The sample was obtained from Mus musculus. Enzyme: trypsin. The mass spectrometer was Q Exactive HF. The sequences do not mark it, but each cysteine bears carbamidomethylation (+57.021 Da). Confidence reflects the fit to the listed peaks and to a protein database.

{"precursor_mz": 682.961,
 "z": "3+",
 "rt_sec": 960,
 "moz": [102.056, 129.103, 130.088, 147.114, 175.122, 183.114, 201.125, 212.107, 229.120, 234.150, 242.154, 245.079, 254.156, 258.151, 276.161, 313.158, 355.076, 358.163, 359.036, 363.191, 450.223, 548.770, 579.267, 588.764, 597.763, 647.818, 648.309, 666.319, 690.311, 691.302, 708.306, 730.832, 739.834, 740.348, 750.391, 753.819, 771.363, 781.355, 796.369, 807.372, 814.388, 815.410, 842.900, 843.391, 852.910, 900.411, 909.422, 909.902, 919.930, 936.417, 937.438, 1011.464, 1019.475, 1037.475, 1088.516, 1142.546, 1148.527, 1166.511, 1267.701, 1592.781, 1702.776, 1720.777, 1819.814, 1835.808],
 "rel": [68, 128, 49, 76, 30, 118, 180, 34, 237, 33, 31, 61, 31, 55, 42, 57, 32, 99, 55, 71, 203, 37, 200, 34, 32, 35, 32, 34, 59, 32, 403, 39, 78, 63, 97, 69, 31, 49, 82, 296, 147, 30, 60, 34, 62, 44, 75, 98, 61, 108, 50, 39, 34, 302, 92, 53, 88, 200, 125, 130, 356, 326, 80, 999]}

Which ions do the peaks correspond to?
y1 147.114
y2 276.161
y3 363.191
y4 450.223
y5 579.267
y6 708.306
y7 807.372
y8 936.417
y9 1037.475
y10 1166.511
y11++ 647.818
b2 229.120
b3 358.163
y1-H2O 129.103
y1-NH3 130.088
y2-H2O 258.151
y6-H2O 690.311
y9-H2O 1019.475
y13-H3PO4++ 739.834
y14-H3PO4++ 796.369
y15-H3PO4 1720.777
y16-H3PO4 1835.808
b10-H3PO4 1142.546
a2 201.125
int(DE) 245.079
imm E 102.056

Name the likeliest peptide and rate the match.
IDEIS(ph)DKETEVEESSEK (firm, 99%)

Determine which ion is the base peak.
m/z 1835.808 represents y16-H3PO4, namely the last 16 residues (DEISDKETEVEESSEK), charge 1+ after loss of phosphoric acid.